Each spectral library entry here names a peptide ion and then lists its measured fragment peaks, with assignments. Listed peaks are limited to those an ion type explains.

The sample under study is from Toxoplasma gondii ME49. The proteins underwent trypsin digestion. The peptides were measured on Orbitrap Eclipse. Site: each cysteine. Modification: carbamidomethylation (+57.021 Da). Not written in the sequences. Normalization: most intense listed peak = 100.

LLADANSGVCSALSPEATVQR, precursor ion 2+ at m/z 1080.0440
1318.64; I=100 <y12>
800.42; I=80 <y7>
887.46; I=68 <y8>
1474.73; I=53 <y14>
1158.61; I=42 <y11>
1561.76; I=39 <y15>
1000.54; I=39 <y9>
1071.58; I=31 <y10>
1675.81; I=24 <y16>
574.33; I=20 <y5>
1417.71; I=14 <y13>
227.17; I=14 <b2>
175.12; I=14 <y1>
199.18; I=13 <a2>
503.29; I=10 <y4>
413.24; I=10 <b4>
300.15; I=9 <int LAD>
1746.84; I=9 <y17>
303.18; I=8 <y2>
402.25; I=7 <y3>
258.11; I=7 <int ADA>
371.19; I=6 <int LADA>
1658.78; I=6 <y16-NH3>
783.39; I=5 <y7-NH3>
286.15; I=5 <y2-NH3>
824.41; I=5 <b9-NH3>
869.44; I=4 <y8-H2O>
P(correct): 99%

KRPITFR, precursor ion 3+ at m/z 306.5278
84.08; I=100 <Imm-K-NH3>
423.24; I=60 <y3>
175.12; I=56 <y1>
268.18; I=44 <b2-NH3>
322.19; I=37 <y2>
183.15; I=34 <int PI-CO>
120.08; I=32 <Imm-F>
221.13; I=27 <int TF-CO>
86.10; I=26 <Imm-L/I>
536.32; I=22 <y4>
112.09; I=19 <Imm-R-NH3>
395.24; I=19 <y6++>
633.37; I=17 <y5>
158.09; I=16 <y1-NH3>
157.11; I=9 <y1-H2O>
249.12; I=8 <int TF>
386.73; I=8 <y6-NH3++>
478.31; I=6 <b4-NH3>
406.21; I=6 <y3-NH3>
365.23; I=6 <b3-NH3>
254.16; I=5 <int RP>
211.14; I=4 <int PI>
405.23; I=4 <y3-H2O>
134.59; I=4 <b2-NH3++>
518.31; I=3 <y4-H2O>
317.19; I=3 <y5++>
203.12; I=3 <y3-H2O++>
382.26; I=3 <b3>
367.25; I=3 <int RPI>
615.36; I=3 <y5-H2O>
468.29; I=3 <int RPIT>
312.19; I=3 <int PIT>
386.24; I=3 <y6-H2O++>
616.35; I=3 <y5-NH3>
P(correct): 99%

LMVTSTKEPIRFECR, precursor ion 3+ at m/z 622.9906
762.39; I=100 <y12++>
811.92; I=100 <y13++>
711.86; I=45 <y11++>
217.14; I=34 <a2>
877.44; I=23 <y14++>
245.13; I=22 <b2>
668.35; I=15 <y10++>
173.13; I=15 <int VT-CO>
802.91; I=14 <y13-H2O++>
489.25; I=12 <y7++>
201.12; I=11 <int VT>
617.83; I=11 <y9++>
335.15; I=10 <y2>
175.12; I=9 <y1>
553.78; I=7 <y8++>
960.47; I=7 <y7-NH3>
183.11; I=7 <int VT-H2O>
753.87; I=6 <y12-NH3++>
120.08; I=6 <Imm-F>
508.59; I=6 <y12+++>
P(correct): 99%